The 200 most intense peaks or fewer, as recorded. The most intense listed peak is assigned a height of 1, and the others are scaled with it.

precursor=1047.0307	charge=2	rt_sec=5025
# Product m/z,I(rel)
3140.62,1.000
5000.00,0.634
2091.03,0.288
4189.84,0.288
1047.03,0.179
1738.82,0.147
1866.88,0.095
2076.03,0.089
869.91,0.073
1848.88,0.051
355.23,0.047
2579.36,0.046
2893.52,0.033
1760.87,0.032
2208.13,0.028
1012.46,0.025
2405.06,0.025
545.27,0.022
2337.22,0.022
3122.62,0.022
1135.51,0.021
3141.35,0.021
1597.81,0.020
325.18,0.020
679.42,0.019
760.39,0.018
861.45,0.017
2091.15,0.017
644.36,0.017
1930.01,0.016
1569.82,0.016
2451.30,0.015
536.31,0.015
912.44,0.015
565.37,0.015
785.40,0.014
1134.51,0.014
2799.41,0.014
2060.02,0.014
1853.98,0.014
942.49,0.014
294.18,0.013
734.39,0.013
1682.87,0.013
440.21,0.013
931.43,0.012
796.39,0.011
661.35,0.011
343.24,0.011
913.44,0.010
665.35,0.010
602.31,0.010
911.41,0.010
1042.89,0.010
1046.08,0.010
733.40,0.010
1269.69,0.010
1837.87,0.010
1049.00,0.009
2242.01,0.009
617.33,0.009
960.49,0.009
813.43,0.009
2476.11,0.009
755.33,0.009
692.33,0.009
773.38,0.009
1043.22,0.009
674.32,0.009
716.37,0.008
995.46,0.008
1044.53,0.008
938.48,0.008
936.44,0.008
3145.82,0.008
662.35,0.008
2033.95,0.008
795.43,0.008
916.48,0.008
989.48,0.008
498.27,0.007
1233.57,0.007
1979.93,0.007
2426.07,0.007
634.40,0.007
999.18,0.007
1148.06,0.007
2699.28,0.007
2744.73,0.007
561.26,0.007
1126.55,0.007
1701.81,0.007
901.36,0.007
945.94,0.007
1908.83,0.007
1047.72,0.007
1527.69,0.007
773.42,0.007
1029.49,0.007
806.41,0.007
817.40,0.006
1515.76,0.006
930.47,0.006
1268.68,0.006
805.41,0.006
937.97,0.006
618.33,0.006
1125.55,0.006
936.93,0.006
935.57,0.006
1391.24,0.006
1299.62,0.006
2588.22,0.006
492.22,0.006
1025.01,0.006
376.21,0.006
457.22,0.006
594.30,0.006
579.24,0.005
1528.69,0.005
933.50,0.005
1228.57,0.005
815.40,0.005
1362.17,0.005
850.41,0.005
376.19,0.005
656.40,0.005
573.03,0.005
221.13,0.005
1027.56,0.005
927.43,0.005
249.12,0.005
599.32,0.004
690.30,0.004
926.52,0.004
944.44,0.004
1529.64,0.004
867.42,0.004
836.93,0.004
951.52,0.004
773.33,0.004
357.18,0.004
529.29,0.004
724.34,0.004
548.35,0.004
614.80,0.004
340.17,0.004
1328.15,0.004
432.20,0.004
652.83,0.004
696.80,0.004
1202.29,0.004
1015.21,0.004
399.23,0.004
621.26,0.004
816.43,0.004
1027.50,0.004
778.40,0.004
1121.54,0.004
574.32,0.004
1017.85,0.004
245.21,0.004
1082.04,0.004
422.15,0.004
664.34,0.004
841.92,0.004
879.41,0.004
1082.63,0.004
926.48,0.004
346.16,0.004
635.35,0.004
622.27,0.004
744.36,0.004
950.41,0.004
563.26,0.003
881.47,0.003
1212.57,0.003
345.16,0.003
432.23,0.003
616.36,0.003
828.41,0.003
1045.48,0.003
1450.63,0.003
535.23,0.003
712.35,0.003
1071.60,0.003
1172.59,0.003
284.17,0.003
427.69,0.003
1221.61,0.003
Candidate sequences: {"LLQPINDSSLTDMELEFK": "99%"}
PTMs: none | Monoisotopic mass: 2092.0398 Da | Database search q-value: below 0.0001 | Precursor neutral mass: 2092.047 Da | Order not shown by the fragments: P4-I5, L15-E16, F17-K18
Interpreted peaks: 1047.03 precursor++, 1738.82 y15, 1866.88 y16, 869.91 y15++, 1848.88 y16-H2O, 355.23 b3, 1012.46 y8, 679.42 b6, 536.31 y4, 565.37 b5, 294.18 y2, 796.39 y6, 665.35 y5, 911.41 y7, 1126.55 y9 isotope, 1125.55 y9, 1299.62 y11, 548.35 b5-NH3, 881.47 b8, 1212.57 y10
Probable co-eluting peptide: FVVDLADTVSPTDIEEGMR/2 at m/z 1047.51, with 492.22 y4, 574.32 b5, 621.26 y5, 760.39 b7, 1134.51 y10, 1233.57 y11

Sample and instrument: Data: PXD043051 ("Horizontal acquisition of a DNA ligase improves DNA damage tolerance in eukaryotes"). Organism: Adineta vaga. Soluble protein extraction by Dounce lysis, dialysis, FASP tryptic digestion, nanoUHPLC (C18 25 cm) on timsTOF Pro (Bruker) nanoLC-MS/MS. The sample: material: whole animal soluble protein extract. The protein sample was treated with trypsin for digestion. Data were collected on timsTOF Pro.